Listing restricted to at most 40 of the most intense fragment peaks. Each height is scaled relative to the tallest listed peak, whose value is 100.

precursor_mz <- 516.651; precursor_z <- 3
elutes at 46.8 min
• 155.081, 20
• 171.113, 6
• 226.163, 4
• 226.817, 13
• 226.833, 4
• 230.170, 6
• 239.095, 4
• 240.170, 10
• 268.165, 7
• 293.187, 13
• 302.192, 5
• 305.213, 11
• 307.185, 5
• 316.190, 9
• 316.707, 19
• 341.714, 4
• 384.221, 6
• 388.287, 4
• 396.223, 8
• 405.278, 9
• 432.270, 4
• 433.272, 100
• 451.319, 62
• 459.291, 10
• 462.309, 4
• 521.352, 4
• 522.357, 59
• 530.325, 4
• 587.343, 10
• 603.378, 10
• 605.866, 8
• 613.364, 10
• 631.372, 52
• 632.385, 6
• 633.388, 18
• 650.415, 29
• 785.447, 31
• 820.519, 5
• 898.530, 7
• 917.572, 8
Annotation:
451.32 y1
226.16 y1++
522.36 y2
650.42 y3
820.52 y5
917.57 y6
459.29 y6++
433.27 b1
530.33 b2
631.37 b3
785.45 b5
898.53 b6
633.39 y3-NH3
613.36 b3-H2O
405.28 a1
603.38 a3
155.08 int(PG)
171.11 int(GI)
268.17 int(PGI)
396.22 int(PGIQ)
305.21 whole tag
Ranked matches:
1. [TMTpro]-QPTPGIQAK[TMTpro] 0.99
Molecular formula: C57[13C]14H120N14[15N]4O19
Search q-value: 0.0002

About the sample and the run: Peptides were generated by digestion with trypsin. The data come from Orbitrap Fusion Lumos.